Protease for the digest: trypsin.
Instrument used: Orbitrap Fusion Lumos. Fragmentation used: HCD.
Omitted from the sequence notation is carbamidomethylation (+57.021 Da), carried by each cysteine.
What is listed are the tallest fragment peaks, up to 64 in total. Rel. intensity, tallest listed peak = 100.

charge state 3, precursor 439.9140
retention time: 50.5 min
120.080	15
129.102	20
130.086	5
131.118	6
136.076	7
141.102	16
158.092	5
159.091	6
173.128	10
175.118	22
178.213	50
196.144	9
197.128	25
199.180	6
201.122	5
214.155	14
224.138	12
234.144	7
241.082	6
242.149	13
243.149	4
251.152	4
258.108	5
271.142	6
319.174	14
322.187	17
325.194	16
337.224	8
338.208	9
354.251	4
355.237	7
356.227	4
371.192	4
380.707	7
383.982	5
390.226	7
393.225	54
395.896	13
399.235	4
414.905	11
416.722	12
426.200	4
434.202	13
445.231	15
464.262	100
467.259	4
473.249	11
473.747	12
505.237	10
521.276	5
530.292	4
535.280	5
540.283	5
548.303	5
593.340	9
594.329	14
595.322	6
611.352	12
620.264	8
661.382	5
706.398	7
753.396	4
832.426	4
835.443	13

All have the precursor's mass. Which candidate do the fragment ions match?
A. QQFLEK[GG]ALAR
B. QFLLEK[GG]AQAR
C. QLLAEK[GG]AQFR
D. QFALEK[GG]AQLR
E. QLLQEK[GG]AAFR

Candidate E, QLLQEK[GG]AAFR.

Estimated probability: 0.99
Labelled peaks:
mz,ion
464.26,y4
393.23,y3
175.12,y1
322.19,y2
120.08,Imm-F
214.16,a2
594.33,b5-H2O
242.15,b2
835.44,y6
473.75,y7-H2O²⁺ 13C
224.14,b2-H2O
473.25,y7-H2O²⁺
338.21,b3-NH3
337.22,b3-H2O
706.40,y5
355.24,b3
258.11,internal QE
158.09,y1-NH3
371.19,internal LQE